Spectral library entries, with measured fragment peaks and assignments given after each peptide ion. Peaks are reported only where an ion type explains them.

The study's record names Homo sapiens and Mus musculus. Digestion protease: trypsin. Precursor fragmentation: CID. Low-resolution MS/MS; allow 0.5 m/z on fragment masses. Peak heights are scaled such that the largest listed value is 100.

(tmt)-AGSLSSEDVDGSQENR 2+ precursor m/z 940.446
Peak: 1190.5, Intensity: 100 (b10)
Peak: 690.2, Intensity: 97 (y6)
Peak: 976.2, Intensity: 31 (b8)
Peak: 904.3, Intensity: 26 (y8)
Peak: 977.0, Intensity: 20 (b8 isotope)
Peak: 691.1, Intensity: 19 (y6 isotope)
Peak: 1191.6, Intensity: 17 (b10 isotope)
Peak: 931.5, Intensity: 16 (precursor-H2O++)
Peak: 905.3, Intensity: 14 (y8 isotope)
Peak: 1075.4, Intensity: 13 (b9)
Peak: 1019.2, Intensity: 13 (y9)
Peak: 1322.3, Intensity: 11 (y12)
Peak: 645.2, Intensity: 9 (b5)
Peak: 861.5, Intensity: 6 (b7)
Peak: 445.3, Intensity: 6 (b3)
Peak: 558.3, Intensity: 6 (b4)
Peak: 301.2, Intensity: 5 (b1)
Peak: 887.4, Intensity: 5 (y8-NH3)
Peak: 1591.5, Intensity: 4 (b14)
Peak: 1247.3, Intensity: 4 (b11)
Confidence in the match: very strong

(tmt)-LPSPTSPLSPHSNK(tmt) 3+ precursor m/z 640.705
Peak: 789.7, Intensity: 100 (y13++)
Peak: 635.1, Intensity: 91 (precursor-H2O+++)
Peak: 812.5, Intensity: 40 (b6)
Peak: 577.3, Intensity: 36 (y3)
Peak: 343.2, Intensity: 34 (b1)
Peak: 1109.5, Intensity: 32 (b9)
Peak: 811.3, Intensity: 26 (y5)
Peak: 406.2, Intensity: 25 (y5++)
Peak: 1110.5, Intensity: 24 (b9 isotope)
Peak: 357.6, Intensity: 18 (y4++)
Peak: 554.8, Intensity: 18 (y8++)
Peak: 714.6, Intensity: 17 (y4)
Peak: 490.2, Intensity: 17 (y2)
Peak: 449.8, Intensity: 16 (y6++)
Peak: 813.4, Intensity: 13 (b6 isotope)
Peak: 1022.4, Intensity: 10 (b8)
Confidence in the match: very strong